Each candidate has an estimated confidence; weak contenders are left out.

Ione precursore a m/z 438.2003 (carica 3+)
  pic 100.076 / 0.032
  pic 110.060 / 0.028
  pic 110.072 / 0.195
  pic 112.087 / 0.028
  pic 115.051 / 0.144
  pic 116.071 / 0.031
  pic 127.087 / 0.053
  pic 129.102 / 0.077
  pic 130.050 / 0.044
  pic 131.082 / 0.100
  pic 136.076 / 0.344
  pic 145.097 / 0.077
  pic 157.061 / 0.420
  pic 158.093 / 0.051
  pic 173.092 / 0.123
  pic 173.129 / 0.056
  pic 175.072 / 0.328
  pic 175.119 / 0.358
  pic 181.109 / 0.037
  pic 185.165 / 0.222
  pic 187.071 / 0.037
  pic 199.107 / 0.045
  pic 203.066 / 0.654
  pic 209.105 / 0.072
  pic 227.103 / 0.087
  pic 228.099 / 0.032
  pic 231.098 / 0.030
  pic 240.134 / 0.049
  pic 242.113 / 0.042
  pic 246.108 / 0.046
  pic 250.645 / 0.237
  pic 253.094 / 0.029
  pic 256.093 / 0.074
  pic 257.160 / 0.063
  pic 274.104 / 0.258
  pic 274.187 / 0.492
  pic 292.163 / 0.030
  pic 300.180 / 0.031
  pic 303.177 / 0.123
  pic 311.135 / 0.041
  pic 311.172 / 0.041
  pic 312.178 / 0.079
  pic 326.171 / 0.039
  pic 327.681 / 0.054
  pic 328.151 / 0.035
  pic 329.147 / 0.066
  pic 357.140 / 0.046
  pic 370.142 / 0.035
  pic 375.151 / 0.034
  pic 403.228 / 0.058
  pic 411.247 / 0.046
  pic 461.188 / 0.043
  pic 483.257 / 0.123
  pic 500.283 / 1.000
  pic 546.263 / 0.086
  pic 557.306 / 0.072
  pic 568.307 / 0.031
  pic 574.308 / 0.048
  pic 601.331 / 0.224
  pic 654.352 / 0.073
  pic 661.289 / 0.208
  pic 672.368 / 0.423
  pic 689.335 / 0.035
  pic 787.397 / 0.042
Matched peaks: 175.119 y1 +R, 312.178 y2 +H, 411.247 y3 +V, 574.308 y4 +Y, 689.335 y5 +D, 209.105 b2 +HA, 461.188 b4 +HD, 231.098 b4 2+, 370.142 b6 2+ +YD, 158.093 y1-NH3, 328.151 b3-H2O, 181.109 a2, 110.072 H immonium, 112.087 R-NH3 immonium, 136.076 Y immonium
Candidate peptides: {"HAHDYDYVHR": "very high, 99%"}
Error: +3.5 ppm
Bond coverage: 7 of 9
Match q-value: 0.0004
Observed mass: 1311.579 Da
Probable second peptide in the scan: SDATPEVR [z=2] - 203.066 b2, 274.104 b3, 274.187 y2, 375.151 b4, 403.228 y3, 500.283 y4, 601.331 y5, 672.368 y6, 787.397 y7

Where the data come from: Protease used: trypsin. Fragmentation = HCD.